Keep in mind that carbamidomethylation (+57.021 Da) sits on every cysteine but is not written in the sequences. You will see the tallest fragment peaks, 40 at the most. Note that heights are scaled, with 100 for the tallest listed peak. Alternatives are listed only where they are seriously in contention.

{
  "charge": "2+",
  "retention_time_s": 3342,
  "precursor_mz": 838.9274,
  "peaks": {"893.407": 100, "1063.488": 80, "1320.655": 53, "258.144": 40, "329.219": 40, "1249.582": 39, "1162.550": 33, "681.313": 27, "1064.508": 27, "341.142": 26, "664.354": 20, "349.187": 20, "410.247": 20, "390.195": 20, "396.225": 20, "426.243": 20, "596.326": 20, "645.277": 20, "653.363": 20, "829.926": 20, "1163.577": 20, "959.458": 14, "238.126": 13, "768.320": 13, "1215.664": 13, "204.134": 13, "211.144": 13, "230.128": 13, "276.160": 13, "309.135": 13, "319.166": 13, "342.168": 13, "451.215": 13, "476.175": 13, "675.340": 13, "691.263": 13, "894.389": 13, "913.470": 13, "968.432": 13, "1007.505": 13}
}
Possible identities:
* SLGVASVGLPDQYADGK	99%
Chemical formula: C73H117N19O26
Mass error: -0.9 ppm
Observed mass: 1675.840 Da
Explained peaks: 893.407 y_8, 1063.488 y_10, 1320.655 y_13, 258.144 b_3, 1249.582 y_12, 681.313 y_6, 341.142 PDQ internal, 410.247 b_5-H2O, 390.195 y_4, 653.363 b_8-H2O, 829.926 p-H2O++, 204.134 y_2, 211.144 LP internal, 319.166 y_3

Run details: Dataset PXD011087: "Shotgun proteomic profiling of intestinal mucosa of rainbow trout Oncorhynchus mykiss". Species sampled: Oncorhynchus mykiss. Sample details: material: posterior intestinal mucosa; treatment: mock exposure (sterile tryptic soya broth); time: 3 days post exposure; extract: FASP tryptic digest. Cleaved with trypsin. Run on TripleTOF 5600.